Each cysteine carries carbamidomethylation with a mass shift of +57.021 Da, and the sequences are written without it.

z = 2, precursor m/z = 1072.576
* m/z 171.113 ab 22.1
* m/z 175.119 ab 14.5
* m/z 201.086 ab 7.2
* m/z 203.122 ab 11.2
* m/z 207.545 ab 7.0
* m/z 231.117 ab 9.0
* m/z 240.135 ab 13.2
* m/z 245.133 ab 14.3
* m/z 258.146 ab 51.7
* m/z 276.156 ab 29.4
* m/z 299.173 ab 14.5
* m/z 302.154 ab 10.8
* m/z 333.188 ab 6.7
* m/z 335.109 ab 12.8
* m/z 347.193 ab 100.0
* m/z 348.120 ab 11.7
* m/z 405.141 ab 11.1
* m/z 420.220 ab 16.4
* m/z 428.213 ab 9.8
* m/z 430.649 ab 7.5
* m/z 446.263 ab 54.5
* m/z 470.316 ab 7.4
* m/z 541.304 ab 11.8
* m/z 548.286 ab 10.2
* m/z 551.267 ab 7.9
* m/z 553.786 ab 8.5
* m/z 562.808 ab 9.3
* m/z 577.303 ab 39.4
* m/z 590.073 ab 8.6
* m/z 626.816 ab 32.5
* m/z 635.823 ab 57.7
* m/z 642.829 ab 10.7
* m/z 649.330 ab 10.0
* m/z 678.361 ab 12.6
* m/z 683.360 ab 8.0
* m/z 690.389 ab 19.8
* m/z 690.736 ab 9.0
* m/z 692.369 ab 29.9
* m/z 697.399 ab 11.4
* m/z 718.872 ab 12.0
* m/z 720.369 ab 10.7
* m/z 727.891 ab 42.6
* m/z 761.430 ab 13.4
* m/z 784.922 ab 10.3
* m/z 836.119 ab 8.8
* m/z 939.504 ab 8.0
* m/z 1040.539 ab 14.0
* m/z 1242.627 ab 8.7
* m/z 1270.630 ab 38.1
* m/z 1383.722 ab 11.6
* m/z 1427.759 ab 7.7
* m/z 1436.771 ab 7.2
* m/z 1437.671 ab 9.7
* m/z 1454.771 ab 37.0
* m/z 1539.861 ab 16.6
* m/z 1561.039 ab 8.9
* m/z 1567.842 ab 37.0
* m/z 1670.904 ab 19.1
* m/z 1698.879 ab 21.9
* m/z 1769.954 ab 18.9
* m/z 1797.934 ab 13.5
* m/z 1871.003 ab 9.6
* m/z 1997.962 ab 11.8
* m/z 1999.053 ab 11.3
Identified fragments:
m/z 276.156: y(2)
m/z 347.193: y(3)
m/z 446.263: y(4)
m/z 577.303: y(5)
m/z 690.389: y(6)
m/z 761.430: y(7)
m/z 171.113: b(2)
m/z 299.173: b(3)
m/z 428.213: b(4)
m/z 541.304: b(5)
m/z 697.399: b(6)
m/z 939.504: b(8)
m/z 1040.539: b(9)
m/z 1270.630: b(11)
m/z 635.823: b(11)^2+
m/z 1383.722: b(12)
m/z 692.369: b(12)^2+
m/z 1454.771: b(13)
m/z 727.891: b(13)^2+
m/z 1567.842: b(14)
m/z 1698.879: b(15)
m/z 1797.934: b(16)
m/z 258.146: y(2)-H2O
m/z 626.816: b(11)-H2O^2+
m/z 683.360: b(12)-H2O^2+
m/z 1436.771: b(13)-H2O
m/z 718.872: b(13)-H2O^2+
m/z 1539.861: a(14)
m/z 1769.954: a(16)
m/z 201.086: int(AE)
m/z 203.122: int(MV-CO)
m/z 231.117: int(MV)
m/z 245.133: int(LM)
m/z 302.154: int(MVA)
Best candidate: AVQEIRNQTTELALMVAEK
Confidence: high, 99%
Chemical formula: C91H158N26O31S
Monoisotopic mass: 2143.1307 Da
Cleavages seen: 14 of 18
Source protein: ATP synthase subunit b (atpF, A0A0K2GI75)
Species: Nitrospira moscoviensis
Precursor neutral mass: 2143.137 Da
Order not shown by the fragments: A1-V2, N7-Q8, T10-E11, E18-K19

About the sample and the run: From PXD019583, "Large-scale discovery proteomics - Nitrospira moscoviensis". This one is from Nitrospira moscoviensis. Experimental condition: strain: M-1; genome: NZ_CP011801.1; material: cells; medium: NOB mineral salts medium with nitrite; setting: membrane bioreactor, steady state; extract: membrane protein fraction (DDM solubilised). Proteolysis: trypsin. Note that the instrument was Q Exactive.